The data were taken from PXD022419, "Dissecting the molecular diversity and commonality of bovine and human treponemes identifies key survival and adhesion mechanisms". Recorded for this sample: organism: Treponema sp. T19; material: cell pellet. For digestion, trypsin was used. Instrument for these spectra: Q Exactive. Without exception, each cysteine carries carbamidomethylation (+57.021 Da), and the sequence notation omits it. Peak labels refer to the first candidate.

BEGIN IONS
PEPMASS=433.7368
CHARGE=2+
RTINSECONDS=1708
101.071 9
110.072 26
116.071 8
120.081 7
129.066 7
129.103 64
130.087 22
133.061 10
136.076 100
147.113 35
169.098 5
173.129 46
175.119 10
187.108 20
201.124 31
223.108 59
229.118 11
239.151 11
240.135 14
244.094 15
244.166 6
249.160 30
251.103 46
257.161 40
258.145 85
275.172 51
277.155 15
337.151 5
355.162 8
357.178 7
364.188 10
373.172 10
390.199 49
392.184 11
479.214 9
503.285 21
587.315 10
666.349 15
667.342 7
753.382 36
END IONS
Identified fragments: 147.113 = y1; 275.172 = y2; 390.199 = y3; 503.285 = y4; 666.349 = y5; 753.382 = y6; 201.124 = b2; 364.188 = b3; 129.103 = y1-H2O; 130.087 = y1-NH3; 257.161 = y2-H2O; 258.145 = y2-NH3; 373.172 = y3-NH3; 173.129 = a2; 223.108 = internal SY-CO; 229.118 = internal ID; 244.094 = internal DQ; 249.160 = internal YI-CO; 251.103 = internal SY; 277.155 = internal YI; 357.178 = internal IDQ; 392.184 = internal YID; 479.214 = internal SYID; 101.071 = imm(Q); 136.076 = imm(Y)
Hits:
1) ISYIDQK, firm
Mods: none
Elemental formula: C39H63N9O13
Backbone bonds with an ion: 6 of 6
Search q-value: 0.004
Neutral mass: 865.459 Da
Stretches of unproven order: none